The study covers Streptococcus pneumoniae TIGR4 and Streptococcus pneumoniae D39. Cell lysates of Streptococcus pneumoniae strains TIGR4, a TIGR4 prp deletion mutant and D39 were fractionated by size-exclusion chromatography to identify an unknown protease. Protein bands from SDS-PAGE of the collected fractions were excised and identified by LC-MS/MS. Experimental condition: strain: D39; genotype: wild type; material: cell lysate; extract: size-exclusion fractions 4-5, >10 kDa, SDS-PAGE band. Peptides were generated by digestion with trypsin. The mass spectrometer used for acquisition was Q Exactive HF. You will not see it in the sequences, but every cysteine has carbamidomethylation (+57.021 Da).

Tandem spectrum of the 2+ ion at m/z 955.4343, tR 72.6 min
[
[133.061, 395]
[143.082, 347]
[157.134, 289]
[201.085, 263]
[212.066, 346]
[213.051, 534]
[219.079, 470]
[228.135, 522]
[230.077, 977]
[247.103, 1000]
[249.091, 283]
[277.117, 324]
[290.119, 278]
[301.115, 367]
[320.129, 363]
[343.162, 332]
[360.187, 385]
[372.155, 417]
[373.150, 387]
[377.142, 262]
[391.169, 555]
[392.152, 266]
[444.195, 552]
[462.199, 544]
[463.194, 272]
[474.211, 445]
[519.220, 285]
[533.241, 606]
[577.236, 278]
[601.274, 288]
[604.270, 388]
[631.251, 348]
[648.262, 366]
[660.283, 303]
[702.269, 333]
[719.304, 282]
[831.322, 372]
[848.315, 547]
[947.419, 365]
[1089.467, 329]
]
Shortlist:
  AANDFEAEVAATM[Oxidation]AAALNN	0.99
Theoretical neutral mass: 1908.8524 Da; Mass error: +0.9 ppm; Share of listed intensity explained: 42%; Bond coverage: 9 of 18; Protein: Elongation factor Ts (tsf, Q04HW4); Protein positions: 328-346; Organism: Streptococcus pneumoniae; Observed mass: 1908.854 Da; Residues the ladder does not order: N3-D4, E8-V9, A10-A16
Ion assignments: 247.103 [y2]; 230.077 [y2-NH3]; 372.155 [b4]; 133.061 [y1]; 360.187 [y3]; 831.322 [b8-NH3]; 301.115 [internal AND]; 648.262 [b6]; 947.419 [b9]; 320.129 [internal ATM[Oxidation]]; 143.082 [b2]; 702.269 [b7-NH3]; 343.162 [y3-NH3]; 519.220 [b5]; 719.304 [b7]; 290.119 [internal M[Oxidation]AA]